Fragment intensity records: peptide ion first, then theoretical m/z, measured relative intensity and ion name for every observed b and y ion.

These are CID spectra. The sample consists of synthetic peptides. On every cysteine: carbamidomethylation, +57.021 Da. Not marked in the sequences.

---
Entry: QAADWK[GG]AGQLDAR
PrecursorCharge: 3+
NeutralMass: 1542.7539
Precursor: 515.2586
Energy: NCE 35
x: [175.119, 200.103, 237.637, 246.156, 271.140, 301.666, 330.177, 361.183, 365.696, 386.167, 407.696, 443.214, 471.725, 474.267, 486.765, 535.754, 572.246, 579.804, 592.296, 602.326, 637.318, 649.810, 659.347, 672.836, 685.328, 708.355, 730.384, 814.384]
height: [5, 4, 4, 100, 2, 12, 14, 68, 31, 7, 5, 4, 54, 88, 52, 4, 17, 65, 4, 42, 11, 19, 98, 51, 5, 7, 71, 2]
annotation: ["y1", "b2", "y4^2+", "y2", "b3", "y5^2+", "y6^2+", "y3", "y7^2+", "b4", "b6^2+", "b7^2+", "b8^2+", "y4", "y8^2+", "b9^2+", "b5", "y9^2+", "b10^2+", "y5", "y10^2+", "b11^2+", "y6", "y11^2+", "b12^2+", "y12^2+", "y7", "b6"]

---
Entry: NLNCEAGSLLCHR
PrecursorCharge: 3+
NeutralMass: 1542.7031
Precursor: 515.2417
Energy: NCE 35
x: [228.134, 342.177, 421.719, 457.237, 472.209, 521.759, 585.293, 601.774, 658.795, 715.337, 846.341]
height: [12, 1, 2, 6, 3, 2, 3, 17, 100, 6, 1]
annotation: ["b2", "b3", "y7^2+", "y8^2+", "y3", "y9^2+", "y4", "y10^2+", "y11^2+", "y12^2+", "b8"]

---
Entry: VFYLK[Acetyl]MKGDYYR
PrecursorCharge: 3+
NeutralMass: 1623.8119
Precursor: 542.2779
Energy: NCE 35
x: [247.144, 410.207, 466.718, 476.770, 501.246, 523.292, 551.771, 608.313, 673.294, 689.845, 693.397, 763.379, 824.438]
height: [8, 2, 1, 5, 2, 1, 4, 9, 9, 100, 1, 13, 3]
annotation: ["b2", "b3", "y7^2+", "b7^2+", "y3", "b4", "y8^2+", "y9^2+", "y5", "y10^2+", "b5", "y11^2+", "b6"]